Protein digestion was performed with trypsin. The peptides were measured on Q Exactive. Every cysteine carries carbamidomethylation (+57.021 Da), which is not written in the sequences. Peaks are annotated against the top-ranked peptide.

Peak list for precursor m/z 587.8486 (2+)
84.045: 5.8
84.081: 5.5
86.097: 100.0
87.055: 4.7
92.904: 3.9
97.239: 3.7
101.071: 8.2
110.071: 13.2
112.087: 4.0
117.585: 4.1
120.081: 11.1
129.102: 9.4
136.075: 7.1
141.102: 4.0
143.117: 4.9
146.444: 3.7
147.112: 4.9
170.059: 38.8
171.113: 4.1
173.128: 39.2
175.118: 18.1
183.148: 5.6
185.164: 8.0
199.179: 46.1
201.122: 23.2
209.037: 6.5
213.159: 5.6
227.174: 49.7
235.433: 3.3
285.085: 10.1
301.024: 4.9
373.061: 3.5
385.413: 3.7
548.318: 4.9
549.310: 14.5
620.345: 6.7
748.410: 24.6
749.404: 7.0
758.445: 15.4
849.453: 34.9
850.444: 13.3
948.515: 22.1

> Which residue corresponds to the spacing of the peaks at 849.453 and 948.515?
Peak-to-peak difference 99.062; matches valine (V), residue mass 99.068.

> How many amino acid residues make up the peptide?
Number of residues: 12.

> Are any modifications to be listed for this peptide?
No, none to report.

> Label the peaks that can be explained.
- 175.118: y1
- 549.310: y5
- 620.345: y6
- 748.410: y8
- 849.453: y9
- 948.515: y10
- 227.174: b2
- 199.179: a2
- 143.117: IG-CO internal
- 171.113: IG internal
- 173.128: VT-CO internal
- 185.164: LV-CO internal
- 201.122: VT internal
- 213.159: LV internal
- 86.097: imm L/I
- 112.087: imm R-NH3
- 120.081: imm F

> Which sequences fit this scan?
1. ILVTGAAGFIGR (99%)

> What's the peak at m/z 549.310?
m/z 549.310 = y5; the last 5 residues (GFIGR), charge 1+.

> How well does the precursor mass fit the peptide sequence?
Theory gives m/z 587.8508; the error is then -3.7 ppm.